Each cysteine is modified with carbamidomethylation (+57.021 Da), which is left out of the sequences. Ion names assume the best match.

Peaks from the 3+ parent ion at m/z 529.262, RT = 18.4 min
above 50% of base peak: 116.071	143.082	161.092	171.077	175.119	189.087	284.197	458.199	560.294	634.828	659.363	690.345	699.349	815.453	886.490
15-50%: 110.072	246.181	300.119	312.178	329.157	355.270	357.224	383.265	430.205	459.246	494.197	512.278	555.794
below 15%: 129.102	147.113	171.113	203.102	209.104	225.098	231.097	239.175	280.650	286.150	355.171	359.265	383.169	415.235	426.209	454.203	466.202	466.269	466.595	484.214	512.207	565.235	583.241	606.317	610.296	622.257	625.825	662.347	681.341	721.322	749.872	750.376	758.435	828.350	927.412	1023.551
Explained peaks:
mz,ion
175.119,y1
312.178,y2
459.246,y3
560.294,y4
280.650,y4++
659.363,y5
758.435,y6
815.453,y7
886.490,y8
1023.551,y9
512.278,y9++
555.794,y10++
606.317,y11++
634.828,y12++
699.349,y13++
749.872,y14++
189.087,b2
828.350,b9
927.412,b10
625.825,y12-H2O++
690.345,y13-H2O++
171.077,b2-H2O
300.119,b3-H2O
161.092,a2
203.102,internal TE-CO
209.104,internal HA
225.098,internal SH
231.097,internal TE
383.169,internal GTSH
110.072,Imm-H
750.376,y14++ isotope
Putative IDs:
1. STEGTSHAGVVTFHR [0.99]
Elemental formula: C67H104N22O23; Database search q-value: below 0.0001; Protein match: Coenzyme Q-binding protein COQ10 START domain-containing protein (FRAAL6787, Q0RAY0); Protein positions: 76-90; Taxon: Frankia alni; Observed mass: 1584.764 Da

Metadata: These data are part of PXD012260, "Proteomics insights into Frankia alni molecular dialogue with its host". The biological source of the sample is Frankia alni ACN14a. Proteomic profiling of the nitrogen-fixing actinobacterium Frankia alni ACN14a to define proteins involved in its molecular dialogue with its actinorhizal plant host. Conditions of this sample: strain: ACN14a. Peptides were generated by digestion with trypsin. MS/MS acquired on Q Exactive.